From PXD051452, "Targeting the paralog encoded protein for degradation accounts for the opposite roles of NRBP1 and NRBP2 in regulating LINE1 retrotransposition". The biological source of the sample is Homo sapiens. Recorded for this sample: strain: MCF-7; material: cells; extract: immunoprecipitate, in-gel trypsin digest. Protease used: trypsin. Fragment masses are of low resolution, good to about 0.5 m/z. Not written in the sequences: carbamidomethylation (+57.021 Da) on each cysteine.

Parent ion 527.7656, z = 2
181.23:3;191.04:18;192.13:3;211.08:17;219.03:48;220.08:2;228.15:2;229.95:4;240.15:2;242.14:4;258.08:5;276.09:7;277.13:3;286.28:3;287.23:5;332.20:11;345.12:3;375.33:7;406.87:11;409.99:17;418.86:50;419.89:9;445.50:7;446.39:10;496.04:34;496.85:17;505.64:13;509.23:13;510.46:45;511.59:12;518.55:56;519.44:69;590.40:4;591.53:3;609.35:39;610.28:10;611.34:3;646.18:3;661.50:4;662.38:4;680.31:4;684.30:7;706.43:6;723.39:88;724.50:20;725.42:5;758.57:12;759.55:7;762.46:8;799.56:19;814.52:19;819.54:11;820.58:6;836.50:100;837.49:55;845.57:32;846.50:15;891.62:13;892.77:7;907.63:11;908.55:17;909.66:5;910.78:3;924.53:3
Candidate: FALNSM[+15.9949]VEK
Assignment confidence: very strong, 99%
Other candidates: none in contention
PTMs: oxidation on M6
Theoretical neutral mass: 1053.5165 Da
Intensity explained: 58%
Bond coverage: 7 of 8
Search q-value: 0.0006
From protein: Ataxin-7-like protein 1 (ATXN7L1, Q9ULK2)
Measured neutral mass: 1053.517 Da
Peak identities: y2 (276.09) | y3 (375.33) | y5 (609.35) | y6 (723.39) | y7 (836.50) | y7(2+) (418.86) | y8 (907.63) | b2 (219.03) | b3 (332.20) | b4 (446.39) | b6 (680.31) | b8 (908.55) | y6-NH3 (706.43) | y7-NH3 (819.54) | y7-H2O(2+) (409.99) | b6-H2O (662.38) | b7-NH3 (762.46) | a2 (191.04) | precursor-H2O(2+) (518.55) | y5+i (610.28) | y6+i (724.50) | y7-NH3+i (820.58) | y7+i (837.49) | b8+i (909.66)